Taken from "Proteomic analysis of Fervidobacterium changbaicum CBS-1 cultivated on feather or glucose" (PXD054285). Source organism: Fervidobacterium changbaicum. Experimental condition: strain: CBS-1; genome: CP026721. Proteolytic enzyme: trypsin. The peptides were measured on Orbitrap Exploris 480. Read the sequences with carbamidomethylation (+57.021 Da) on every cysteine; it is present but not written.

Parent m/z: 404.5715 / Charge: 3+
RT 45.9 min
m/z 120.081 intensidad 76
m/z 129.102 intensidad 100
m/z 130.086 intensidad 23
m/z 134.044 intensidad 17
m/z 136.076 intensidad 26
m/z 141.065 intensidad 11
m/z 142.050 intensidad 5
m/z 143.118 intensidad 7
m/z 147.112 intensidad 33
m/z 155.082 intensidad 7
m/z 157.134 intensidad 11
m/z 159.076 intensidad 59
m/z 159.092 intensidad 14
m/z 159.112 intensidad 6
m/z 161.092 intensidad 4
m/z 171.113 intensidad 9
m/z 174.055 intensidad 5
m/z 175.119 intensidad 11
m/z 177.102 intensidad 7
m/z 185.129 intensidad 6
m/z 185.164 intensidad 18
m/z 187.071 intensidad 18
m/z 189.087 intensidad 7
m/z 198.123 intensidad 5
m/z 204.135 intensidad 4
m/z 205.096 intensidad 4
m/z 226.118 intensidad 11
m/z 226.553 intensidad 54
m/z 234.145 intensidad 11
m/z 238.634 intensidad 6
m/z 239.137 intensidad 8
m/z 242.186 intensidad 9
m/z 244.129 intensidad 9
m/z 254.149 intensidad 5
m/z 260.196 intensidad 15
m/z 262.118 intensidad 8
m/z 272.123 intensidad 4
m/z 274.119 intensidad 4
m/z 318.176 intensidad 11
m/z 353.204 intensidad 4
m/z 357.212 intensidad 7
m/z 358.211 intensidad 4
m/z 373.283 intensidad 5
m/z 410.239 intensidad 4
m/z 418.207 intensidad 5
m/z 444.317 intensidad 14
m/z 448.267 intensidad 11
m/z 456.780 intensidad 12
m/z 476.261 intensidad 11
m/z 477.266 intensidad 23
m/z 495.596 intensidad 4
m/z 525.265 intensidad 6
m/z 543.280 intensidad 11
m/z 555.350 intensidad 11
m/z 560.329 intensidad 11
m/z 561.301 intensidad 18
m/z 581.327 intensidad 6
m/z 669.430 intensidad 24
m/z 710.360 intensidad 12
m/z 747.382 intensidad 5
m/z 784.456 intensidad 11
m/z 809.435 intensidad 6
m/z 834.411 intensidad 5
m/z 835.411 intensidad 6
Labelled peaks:
129.102,y1-H2O
130.086,y1-NH3
147.112,y1
159.076,a2
187.071,b2
242.186,y2-H2O
260.196,y2
357.212,int IKD
373.283,y3
410.239,b4-H2O
444.317,y4
448.267,y8-NH3²⁺
456.780,y8²⁺
525.265,b5-H2O
543.280,b5
555.350,y5-NH3
669.430,y6
784.456,y7
Suggested sequence: DAIKDPQALIK (0.99)
PTMs: none; Molecular formula: C54H94N14O17; Calculated mass: 1210.6921 Da; Matched intensity: 42%; Bond coverage: 8 of 10; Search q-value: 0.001; Observed mass: 1210.693 Da; Order taken from the database: D1-A2, P6-Q7
Probably co-isolated: LGGFSWDKNGK/3 at m/z 403.54, with b2 171.113, y2 204.135, y3 318.176, y5 561.301, y6 747.382, y7 834.411